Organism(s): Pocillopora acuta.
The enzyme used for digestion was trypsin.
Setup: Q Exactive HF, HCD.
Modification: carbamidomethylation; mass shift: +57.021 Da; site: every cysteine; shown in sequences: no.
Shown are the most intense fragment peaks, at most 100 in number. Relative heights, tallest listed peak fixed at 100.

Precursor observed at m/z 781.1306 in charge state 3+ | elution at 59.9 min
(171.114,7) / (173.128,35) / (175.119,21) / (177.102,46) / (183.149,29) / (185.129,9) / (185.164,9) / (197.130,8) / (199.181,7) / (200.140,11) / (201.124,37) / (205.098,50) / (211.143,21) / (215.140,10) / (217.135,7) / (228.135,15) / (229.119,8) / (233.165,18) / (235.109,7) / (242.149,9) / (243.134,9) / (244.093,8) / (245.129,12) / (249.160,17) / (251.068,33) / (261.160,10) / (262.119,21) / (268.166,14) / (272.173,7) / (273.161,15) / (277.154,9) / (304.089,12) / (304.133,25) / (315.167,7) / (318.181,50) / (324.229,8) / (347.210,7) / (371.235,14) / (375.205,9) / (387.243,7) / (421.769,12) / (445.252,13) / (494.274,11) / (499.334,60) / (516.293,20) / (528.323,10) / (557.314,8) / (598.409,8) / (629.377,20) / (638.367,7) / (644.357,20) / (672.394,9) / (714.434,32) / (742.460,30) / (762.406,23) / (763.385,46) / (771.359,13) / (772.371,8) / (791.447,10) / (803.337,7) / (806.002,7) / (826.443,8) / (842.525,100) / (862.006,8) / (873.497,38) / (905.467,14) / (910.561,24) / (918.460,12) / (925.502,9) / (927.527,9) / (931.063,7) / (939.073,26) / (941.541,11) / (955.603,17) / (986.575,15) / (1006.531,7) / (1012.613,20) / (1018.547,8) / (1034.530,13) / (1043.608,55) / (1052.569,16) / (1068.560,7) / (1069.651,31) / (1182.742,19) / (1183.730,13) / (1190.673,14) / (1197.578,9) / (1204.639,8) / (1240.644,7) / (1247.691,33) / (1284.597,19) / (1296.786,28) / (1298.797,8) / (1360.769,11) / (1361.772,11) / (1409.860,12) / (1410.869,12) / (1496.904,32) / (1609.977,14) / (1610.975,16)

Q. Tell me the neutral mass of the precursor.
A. In daltons, 2340.370, from (m/z − 1.00728) × 3.

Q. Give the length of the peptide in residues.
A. Number of residues: 21.

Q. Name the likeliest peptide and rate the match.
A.
  GFLFGPILSLNLNLPFVPVRK, probability 99%

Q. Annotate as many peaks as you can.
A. a2 (177.10); b2 (205.10); int GPI (268.17); int SLN (315.17); b3 (318.18); int PIL (324.23); y7 2+ (421.77); y4 (499.33); y5 (598.41); y7 (842.53); y16 2+ (910.56); y17 2+ (939.07); y8 (955.60); y18 2+ (1012.61); y9 (1069.65); y10 (1182.74); y11 (1296.79); y12 (1409.86); y12 isotope (1410.87); y13 (1496.90); y14 (1609.98); y14 isotope (1610.98)

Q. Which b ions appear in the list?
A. b2 and b3.